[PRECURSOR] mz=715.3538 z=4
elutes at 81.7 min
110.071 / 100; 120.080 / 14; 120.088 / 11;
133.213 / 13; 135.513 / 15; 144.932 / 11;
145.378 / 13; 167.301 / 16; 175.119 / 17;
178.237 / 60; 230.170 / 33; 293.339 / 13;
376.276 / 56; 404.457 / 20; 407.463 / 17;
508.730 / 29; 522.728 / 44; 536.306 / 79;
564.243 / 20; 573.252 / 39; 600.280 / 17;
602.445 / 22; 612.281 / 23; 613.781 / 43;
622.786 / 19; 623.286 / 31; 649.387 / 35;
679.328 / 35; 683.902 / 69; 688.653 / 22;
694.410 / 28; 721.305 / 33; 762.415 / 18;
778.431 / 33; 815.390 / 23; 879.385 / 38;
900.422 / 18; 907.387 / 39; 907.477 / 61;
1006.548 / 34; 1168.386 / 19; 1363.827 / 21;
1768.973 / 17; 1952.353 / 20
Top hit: RC(+57.02)EAFGWHTVIVDGHSVEELC(+57.02)K(+229.16)
Probability correct: 99%
Not ruled out: none in contention
PTMs: carbamidomethylation on C2, carbamidomethylation on C21 and a TMT 6/10/11-plex tag on K22
Explained intensity: 54%
Cleavages seen: 12 of 21
Protein match: Transketolase (TKT, A0ABI7YVR3)
Taxon: Felis catus
Neutral mass: 2857.386 Da
Stretches of unproven order: R1-G6, V12-S16
Interpreted peaks: y1 = 376.28, y2 = 536.31, y3 = 649.39, y4 = 778.43, y5 = 907.48, y6 = 1006.55, b6 = 721.31, b7 = 907.39, b8++ = 522.73, b9++ = 573.25, b10++ = 622.79, b11++ = 679.33, b9-H2O++ = 564.24, b10-H2O++ = 613.78, imm(H) = 110.07, imm(F) = 120.08, tag ion = 230.17

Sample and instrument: Taxon: Felis catus. Recorded for this sample: material: kidney medulla. Proteins were digested with trypsin. MS instrument: Orbitrap Fusion Lumos.